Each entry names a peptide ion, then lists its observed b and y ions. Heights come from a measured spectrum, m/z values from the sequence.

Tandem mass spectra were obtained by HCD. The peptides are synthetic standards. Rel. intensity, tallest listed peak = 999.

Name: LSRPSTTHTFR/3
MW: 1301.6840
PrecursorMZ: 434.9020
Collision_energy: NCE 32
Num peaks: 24
175.12 250 y1
201.12 30 b2
271.16 10 b5 2+
280.65 340 y4 2+
321.68 20 b6 2+
322.19 170 y2
331.17 60 y5 2+
357.22 150 b3
381.70 10 y6 2+
423.24 999 y3
440.74 40 b8 2+
473.74 110 y8 2+
491.26 20 b9 2+
541.31 100 b5
551.79 30 y9 2+
560.29 420 y4
564.79 40 b10 2+
595.31 440 y10 2+
642.36 160 b6
661.34 110 y5
743.40 220 b7
762.39 20 y6
849.42 30 y7
946.47 70 y8

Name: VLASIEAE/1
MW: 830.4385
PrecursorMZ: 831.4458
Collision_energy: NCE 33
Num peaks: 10
148.06 203 y1
213.16 999 b2
219.10 230 y2
284.20 580 b3
348.14 108 y3
371.23 688 b4
461.22 95 y4
484.31 108 b5
613.36 122 b6
684.39 40 b7

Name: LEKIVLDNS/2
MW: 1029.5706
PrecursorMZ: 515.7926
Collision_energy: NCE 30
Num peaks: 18
106.05 310 y1
220.09 500 y2
243.13 779 b2
292.19 40 b5 2+
335.12 190 y3
371.23 380 b3
406.25 140 b7 2+
448.20 150 y4
463.27 80 b8 2+
484.31 719 b4
547.27 80 y5
583.38 999 b5
660.36 90 y6
696.47 430 b6
788.45 509 y7
811.49 559 b7
917.49 310 y8
925.54 70 b8

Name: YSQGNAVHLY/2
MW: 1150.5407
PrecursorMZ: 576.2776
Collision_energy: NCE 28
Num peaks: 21
182.08 180 y1
251.10 589 b2
295.17 200 y2
358.69 10 y6 2+
379.16 60 b3
429.20 180 b8 2+
432.22 849 y3
436.18 70 b4
451.23 410 y8 2+
485.74 90 b9 2+
494.75 260 y9 2+
531.29 280 y4
550.23 50 b5
602.33 230 y5
621.26 30 b6
716.37 170 y6
773.39 999 y7
857.39 80 b8
901.45 340 y8
970.47 90 b9
988.48 500 y9

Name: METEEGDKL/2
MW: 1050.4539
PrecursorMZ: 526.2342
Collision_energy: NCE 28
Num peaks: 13
132.10 60 y1
260.20 80 y2
261.09 539 b2
362.14 50 b3
375.22 30 y3
396.19 40 y7 2+
432.25 130 y4
491.18 20 b4
561.29 160 y5
620.22 20 b5
690.33 140 y6
791.38 999 y7
920.42 440 y8

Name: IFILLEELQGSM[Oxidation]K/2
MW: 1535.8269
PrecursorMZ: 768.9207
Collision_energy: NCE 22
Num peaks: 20
147.11 70 y1
261.16 539 b2
374.24 639 b3
381.18 70 y3
438.20 310 y4
487.33 589 b4
566.26 110 y5
600.41 420 b5
638.84 529 y11 2+
679.34 150 y6
712.38 100 y12 2+
729.45 120 b6
808.39 280 y7
858.50 100 b7
937.43 939 y8
971.58 120 b8
1050.51 999 y9
1099.64 120 b9
1163.60 400 y10
1276.68 240 y11

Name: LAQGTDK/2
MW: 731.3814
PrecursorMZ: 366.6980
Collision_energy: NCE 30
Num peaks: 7
147.11 350 y1
185.13 280 b2
262.14 210 y2
363.19 130 y3
420.21 450 y4
548.27 330 y5
619.30 999 y6

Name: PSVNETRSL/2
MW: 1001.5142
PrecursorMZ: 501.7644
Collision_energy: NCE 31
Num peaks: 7
185.09 420 b2
284.16 60 b3
476.28 250 y4
605.33 190 y5
719.37 699 y6
818.44 659 y7
905.47 999 y8

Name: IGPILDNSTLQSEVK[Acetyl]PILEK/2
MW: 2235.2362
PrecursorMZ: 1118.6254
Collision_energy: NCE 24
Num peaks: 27
147.11 40 y1
268.17 70 b3
276.16 110 y2
381.25 140 b4
389.24 190 y3
494.33 150 b5
599.38 999 y5
609.36 180 b6
723.40 50 b7
769.48 260 y6
868.55 100 y7
911.48 40 b9
928.50 120 y16 2+
1024.57 110 b10
1033.57 519 y18 2+
1062.08 190 y19 2+
1084.62 260 y9
1152.63 140 b11
1212.68 250 y10
1325.77 210 y11
1426.82 170 y12
1467.77 140 b14
1513.85 150 y13
1627.89 210 y14
1637.87 310 b15
1742.92 180 y15
1856.00 60 y16

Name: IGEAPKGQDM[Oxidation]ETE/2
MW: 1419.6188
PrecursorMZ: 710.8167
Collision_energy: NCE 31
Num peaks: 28
148.06 380 y1
171.11 480 b2
249.11 999 y2
300.16 689 b3
371.19 519 b4
378.15 60 y3
448.73 120 b9 2+
468.25 40 b5
522.24 170 b10 2+
525.19 40 y4
525.72 80 y9 2+
561.24 40 y10 2+
586.77 170 b11 2+
596.34 20 b6
637.29 150 b12 2+
640.21 20 y5
653.36 30 b7
781.42 120 b8
825.29 30 y7
896.45 170 b9
953.39 30 y8
1043.48 110 b10
1050.44 380 y9
1121.48 90 y10
1172.53 180 b11
1250.52 20 y11
1273.57 10 b12
1307.54 90 y12